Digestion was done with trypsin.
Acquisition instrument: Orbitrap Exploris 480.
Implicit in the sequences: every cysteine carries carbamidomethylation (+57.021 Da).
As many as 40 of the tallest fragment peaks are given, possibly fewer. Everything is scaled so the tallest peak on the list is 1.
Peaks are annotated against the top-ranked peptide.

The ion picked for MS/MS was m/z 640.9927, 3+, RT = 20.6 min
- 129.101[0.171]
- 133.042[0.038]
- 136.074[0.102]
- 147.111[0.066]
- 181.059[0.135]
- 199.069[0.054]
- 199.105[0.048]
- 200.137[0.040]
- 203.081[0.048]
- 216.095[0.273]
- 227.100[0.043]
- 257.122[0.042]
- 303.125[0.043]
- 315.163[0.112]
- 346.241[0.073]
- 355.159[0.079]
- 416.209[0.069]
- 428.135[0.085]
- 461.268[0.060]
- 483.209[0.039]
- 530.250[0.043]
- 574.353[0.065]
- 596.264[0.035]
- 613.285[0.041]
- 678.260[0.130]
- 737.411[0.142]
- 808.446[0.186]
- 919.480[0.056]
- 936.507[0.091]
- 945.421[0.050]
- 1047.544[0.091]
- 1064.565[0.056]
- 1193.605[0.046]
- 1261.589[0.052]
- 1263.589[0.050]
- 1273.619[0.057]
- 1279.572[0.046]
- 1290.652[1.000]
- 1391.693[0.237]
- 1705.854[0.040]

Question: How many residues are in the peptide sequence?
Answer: Residues: 17.

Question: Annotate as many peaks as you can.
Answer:
147.11: y1 +K
346.24: y3 +AK
461.27: y4 +D
574.35: y5 +L
737.41: y6 +Y
808.45: y7 +A
936.51: y8 +Q
1064.57: y9 +Q
1193.61: y10 +E
1290.65: y11 +P
1391.69: y12 +T
1705.85: y15 +SNL
216.10: b2 +SQ
303.13: b3 +S
530.25: b5 +NL
129.10: y1-H2O
919.48: y8-NH3
1047.54: y9-NH3
1273.62: y11-NH3
199.07: b2-NH3
613.29: b6-H2O
199.11: int. TP
200.14: int. AK
227.10: int. PE
257.12: int. QQ
315.16: int. SNL
355.16: int. PEQ
416.21: int. SNLT
136.07: immonium Y

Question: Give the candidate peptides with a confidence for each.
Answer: SQSNLTPEQQAYLDAKK (99%)

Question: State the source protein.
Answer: Snake venom metalloproteinase (A0A1L8D5X1, Bothrops atrox), residues 184 to 200; the same sequence is also encoded elsewhere (other genes: 3).